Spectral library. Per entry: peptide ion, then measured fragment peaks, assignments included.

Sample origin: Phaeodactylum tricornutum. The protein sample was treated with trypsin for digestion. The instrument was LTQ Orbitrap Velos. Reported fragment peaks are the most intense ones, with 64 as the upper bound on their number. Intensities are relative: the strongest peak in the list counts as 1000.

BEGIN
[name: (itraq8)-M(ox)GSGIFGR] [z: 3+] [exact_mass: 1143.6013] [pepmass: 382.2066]
(110.071,100),(136.076,73),(141.100,60),(143.101,61),(145.106,68),(147.109,58)
(149.117,58),(153.108,1000),(157.097,97),(158.082,173),(159.104,91),(160.088,82)
(161.111,102),(162.095,138),(163.111,68),(174.131,198),(175.119,208) "y1",(183.149,52)
(191.097,55),(201.183,153),(203.184,64),(205.191,57),(210.103,73),(215.114,53) "y2-NH3"
(219.194,130),(221.194,65),(223.200,71),(226.626,92),(232.141,110) "y2",(252.656,78)
(264.673,83),(267.121,69),(268.163,93),(272.161,70),(275.649,48),(285.191,64)
(286.159,55),(293.173,106),(304.161,130),(305.210,264) "whole tag",(323.219,119),(325.187,131)
(326.707,57),(354.870,99),(359.240,205),(361.217,78),(362.181,88) "y3-NH3",(364.214,67)
(367.730,56),(370.223,54),(379.209,556) "y3",(418.294,104),(451.313,101),(452.243,114) "b1"
(472.326,117),(486.351,85),(492.294,101) "y4",(549.314,338) "y5",(569.376,254),(571.316,48)
(573.359,117),(653.320,109) "b4",(675.360,71) "y7-H2O",(693.369,211) "y7"
END
ID confidence: very strong

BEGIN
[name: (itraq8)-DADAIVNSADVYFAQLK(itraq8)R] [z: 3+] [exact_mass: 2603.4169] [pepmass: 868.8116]
(129.102,285),(136.076,125) "Y immonium",(157.097,737),(175.119,170) "y1",(185.164,88),(187.071,83)
(199.180,75),(201.183,185),(203.184,114),(219.194,278),(221.194,124),(223.200,73)
(227.176,95),(270.181,1000),(286.140,163) "internal ADV",(300.157,98) "internal DAI",(305.211,102) "whole tag",(369.250,241)
(399.224,80) "internal DAIV",(420.237,217) "b1",(426.269,136),(451.314,99),(457.251,376),(497.235,75)
(555.314,81),(594.311,242),(603.669,96),(606.302,143) "b3",(656.381,97) "y8-NH3(2+)",(664.895,110) "y8(2+)"
(677.334,184) "b4",(742.405,79),(790.422,255) "b5",(791.945,83),(839.495,109),(862.804,67) "precursor-H2O(3+)"
(889.492,126) "b6",(903.999,95),(904.495,899),(908.511,82),(919.597,137) "y5",(960.019,144)
(969.020,238),(1000.554,63),(1003.524,66) "b7",(1025.559,184),(1026.590,64),(1066.674,113) "y6"
(1090.583,148) "b8",(1118.591,486),(1150.609,184),(1151.113,333),(1168.122,261),(1169.110,107)
(1193.112,65),(1193.629,97),(1212.680,93) "y7-NH3",(1229.728,122) "y7",(1230.696,83),(1276.633,124) "b10"
(1311.747,93) "y8-NH3",(1443.798,72) "y9",(1483.799,137),(1807.986,85)
END
ID confidence: very strong

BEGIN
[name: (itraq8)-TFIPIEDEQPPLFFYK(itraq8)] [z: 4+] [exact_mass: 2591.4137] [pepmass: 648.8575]
(102.055,67) "E immonium",(136.076,218) "Y immonium",(143.081,55),(145.103,44),(183.149,119) "internal IP-CO",(201.184,70)
(203.184,48),(211.145,63) "internal IP",(219.194,163),(221.194,117),(245.077,54) "internal ED",(256.166,161)
(267.150,55),(268.163,45),(280.201,53),(283.144,54),(305.209,188) "whole tag",(307.693,89) "y2(2+)"
(308.197,186) "internal PPL",(322.236,206),(327.203,40),(333.708,54),(340.186,88) "internal PIE",(373.138,46)
(381.227,51) "y3(2+)",(382.235,98),(388.248,58),(405.187,98),(406.258,116) "b1",(427.269,64)
(451.315,937) "y1",(455.218,153),(484.824,56),(508.337,93),(525.333,46) "a2",(531.414,172)
(535.314,108) "b2-H2O",(553.326,706) "b2",(564.400,194),(579.373,71),(584.255,98) "internal PIEDE",(601.285,78)
(608.356,622) "y7(2+)",(613.380,42),(614.378,520) "y2",(621.418,46),(638.416,107) "a3",(666.409,1000) "b3"
(702.044,87),(711.469,77),(712.314,297) "internal PIEDEQ",(761.446,306) "y3",(804.416,40),(809.366,44)
(876.543,74) "b5",(908.518,218) "y4",(964.511,54),(1005.599,50) "b6",(1019.506,92),(1118.652,105) "y6"
(1120.635,54),(1167.582,40),(1215.705,220) "y7",(1377.722,145) "b9"
END
ID confidence: very strong

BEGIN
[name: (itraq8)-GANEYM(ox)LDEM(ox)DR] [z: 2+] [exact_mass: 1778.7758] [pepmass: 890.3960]
(112.087,67) "R-NH3 immonium",(136.076,98) "Y immonium",(141.093,69),(143.101,87),(145.109,85),(147.109,98)
(157.097,216),(158.081,284),(159.104,230),(160.088,138),(161.110,474),(162.094,242)
(163.098,274),(175.119,1000) "y1",(201.183,415),(203.183,216),(205.190,127),(219.194,172)
(221.194,119),(223.201,57),(245.076,56),(273.119,81) "y2-NH3",(290.145,169) "y2",(305.207,80)
(316.124,80),(345.151,66),(356.158,63),(362.230,531) "b1",(373.182,190) "y3-CH4SO",(405.273,199) "a2"
(416.187,57),(433.269,275) "b2",(437.181,57) "y3",(491.191,80),(502.226,797) "y4-CH4SO",(519.314,73) "a3"
(547.310,355) "b3",(566.224,153) "y4",(617.253,100) "y9(2+)",(648.358,178) "a4",(676.353,466) "b4",(730.339,78) "y6-CH4SO"
(735.262,58),(783.379,151),(791.352,84),(811.421,398) "a5",(813.374,138),(825.416,118)
(826.396,627),(839.416,288) "b5",(858.389,131) "precursor-CH4SO(2+)",(922.464,132),(976.438,197),(1087.475,64)
(1105.478,84),(1150.563,161) "b8-CH4SO",(1219.525,159),(1220.510,82),(1290.557,113),(1347.576,988)
(1411.582,144),(1433.597,87),(1505.684,136),(1507.672,111)
END
ID confidence: very strong

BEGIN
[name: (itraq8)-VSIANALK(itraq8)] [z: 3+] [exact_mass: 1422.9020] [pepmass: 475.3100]
(136.076,36),(153.109,54),(158.092,33) "internal AN-CO",(160.087,21),(186.087,97) "internal AN",(201.184,24)
(219.194,78),(221.194,23),(274.689,28),(280.661,26),(282.703,114) "y2(2+)",(293.695,76)
(299.171,36) "internal IAN",(302.702,30),(305.207,78),(318.223,24) "y3(2+)",(325.186,31),(338.219,137)
(369.258,21),(386.202,25) "internal SIAN",(395.240,143),(404.278,177) "b1",(418.294,39),(419.250,23)
(422.244,41),(430.257,31),(430.759,414),(440.216,22),(442.305,31),(447.320,38)
(450.314,61),(451.315,1000) "y1",(452.907,21),(464.789,21),(468.636,27),(469.304,45) "precursor-H2O(3+)"
(469.631,73) "precursor-NH3(3+)",(473.303,57) "b2-H2O",(491.310,139) "b2",(508.336,42),(516.294,46),(517.359,54)
(525.295,21),(548.368,65),(559.379,21),(560.365,25),(563.393,42),(564.399,520) "y2"
(579.387,24),(586.383,56) "b3-H2O",(589.840,21),(600.877,27),(604.393,286) "b3",(635.435,152) "y3"
(641.878,32),(645.411,21),(646.352,27),(675.431,257) "b4",(749.481,168) "y4",(788.475,30)
(789.475,244) "b5",(799.528,26),(820.521,25) "y5",(860.510,343) "b6"
END
ID confidence: very strong